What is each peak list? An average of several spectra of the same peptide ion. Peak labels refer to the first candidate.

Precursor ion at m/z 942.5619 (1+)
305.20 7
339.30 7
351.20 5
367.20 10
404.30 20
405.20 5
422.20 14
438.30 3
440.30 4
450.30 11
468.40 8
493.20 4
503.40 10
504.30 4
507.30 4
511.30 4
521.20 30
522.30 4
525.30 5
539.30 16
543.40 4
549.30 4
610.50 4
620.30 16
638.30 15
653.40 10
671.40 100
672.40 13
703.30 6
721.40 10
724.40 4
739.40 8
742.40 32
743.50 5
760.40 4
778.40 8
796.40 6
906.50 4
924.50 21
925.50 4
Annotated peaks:
y4	404.30
y4 M+1	405.20
b5-H2O	422.20
y5	503.40
y5 M+1	504.30
b6-H2O	521.20
b6-H2O M+1	522.30
b6	539.30
b7-H2O	620.30
b7	638.30
y7-H2O	653.40
y7	671.40
y7 M+1	672.40
b8-H2O	721.40
b8	739.40
y8	742.40
y8 M+1	743.50
b9-H2O	778.40
prec-H2O	924.50
Proposed peptides:
1. SLAPAVVTGK, confident
Modified residues: none | Matched intensity: 75% | Protein: Aquaporin-2 (Aqp2, P34080) | Taxon: Rattus norvegicus | Stretches of unproven order: S1-L2, P4-A5, G9-K10

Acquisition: Taxon: Rattus norvegicus. Peptide fragmentation: CID. Low-resolution MS/MS; allow 0.5 m/z on fragment masses.